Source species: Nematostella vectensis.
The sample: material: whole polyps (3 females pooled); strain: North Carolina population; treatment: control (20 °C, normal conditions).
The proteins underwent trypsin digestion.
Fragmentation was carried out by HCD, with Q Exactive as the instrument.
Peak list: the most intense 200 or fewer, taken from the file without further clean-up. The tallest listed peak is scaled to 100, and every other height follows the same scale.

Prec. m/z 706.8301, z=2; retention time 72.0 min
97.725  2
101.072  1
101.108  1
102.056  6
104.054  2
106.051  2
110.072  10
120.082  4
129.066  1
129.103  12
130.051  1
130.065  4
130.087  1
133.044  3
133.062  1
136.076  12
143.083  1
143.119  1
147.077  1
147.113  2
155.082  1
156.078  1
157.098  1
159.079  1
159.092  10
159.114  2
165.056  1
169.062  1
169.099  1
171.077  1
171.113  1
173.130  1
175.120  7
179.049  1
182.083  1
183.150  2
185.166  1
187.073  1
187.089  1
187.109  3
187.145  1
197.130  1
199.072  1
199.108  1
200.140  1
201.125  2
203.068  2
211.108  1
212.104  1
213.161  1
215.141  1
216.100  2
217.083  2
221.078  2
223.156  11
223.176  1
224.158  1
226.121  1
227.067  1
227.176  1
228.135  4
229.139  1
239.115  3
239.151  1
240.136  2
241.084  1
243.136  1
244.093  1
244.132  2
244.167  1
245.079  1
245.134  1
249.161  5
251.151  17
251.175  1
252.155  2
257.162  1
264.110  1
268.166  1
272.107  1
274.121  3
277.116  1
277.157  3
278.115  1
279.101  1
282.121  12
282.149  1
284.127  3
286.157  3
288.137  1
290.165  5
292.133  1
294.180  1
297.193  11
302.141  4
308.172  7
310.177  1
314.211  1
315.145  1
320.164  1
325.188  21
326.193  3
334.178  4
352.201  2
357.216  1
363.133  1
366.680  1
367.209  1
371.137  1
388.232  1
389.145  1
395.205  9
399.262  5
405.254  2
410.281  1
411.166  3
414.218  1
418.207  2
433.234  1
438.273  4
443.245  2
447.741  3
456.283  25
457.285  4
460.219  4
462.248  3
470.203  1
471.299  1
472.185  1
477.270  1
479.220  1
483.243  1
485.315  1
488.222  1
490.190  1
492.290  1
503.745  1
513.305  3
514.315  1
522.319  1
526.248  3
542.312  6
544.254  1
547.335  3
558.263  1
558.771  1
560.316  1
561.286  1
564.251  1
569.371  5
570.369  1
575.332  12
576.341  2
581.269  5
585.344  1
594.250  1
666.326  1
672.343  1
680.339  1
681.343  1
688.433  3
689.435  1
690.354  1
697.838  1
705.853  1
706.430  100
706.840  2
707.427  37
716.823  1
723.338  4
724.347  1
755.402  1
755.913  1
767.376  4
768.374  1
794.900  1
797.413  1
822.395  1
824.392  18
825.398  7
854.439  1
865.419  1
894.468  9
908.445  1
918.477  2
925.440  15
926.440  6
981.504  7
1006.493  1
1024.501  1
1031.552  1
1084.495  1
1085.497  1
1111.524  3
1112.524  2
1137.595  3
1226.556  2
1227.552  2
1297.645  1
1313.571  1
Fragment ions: 175.120 is y1 +R; 418.207 is y3 +QD; 581.269 is y4 +Y; 680.339 is y5 +V; 767.376 is y6 +S; 824.392 is y7 +G; 925.440 is y8 +T; 1111.524 is y9 +W; 1226.556 is y10 +D; 1313.571 is y11 +S; 187.109 is b2 +VS; 302.141 is b3 +D; 488.222 is b4 +W; 564.251 is y4-17; 169.099 is b2-18; 284.127 is b3-18; 470.203 is b4-18; 159.114 is a2; 460.219 is a4; 697.838 is prec-18^2+; 226.121 is int GSV-18; 244.132 is int GSV; 371.137 is int SDW-18; 389.145 is int SDW; 101.072 is immonium Q; 136.076 is immonium Y; 159.092 is immonium W; 245.134 is int GSV M+1; 768.374 is y6 M+1; 825.398 is y7 M+1; 926.440 is y8 M+1; 1112.524 is y9 M+1; 1227.552 is y10 M+1
Assignment: VSDWTGSVYQDR
Confidence: 0.99
PTMs: none | Monoisotopic mass: 1411.6368 Da | Precursor mass error: +6.3 ppm | Intensity explained: 19% | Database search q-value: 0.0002 | Source protein: Eukaryotic translation initiation factor 3 subunit D (v1g235689, A7SMR1) | Taxon: Nematostella vectensis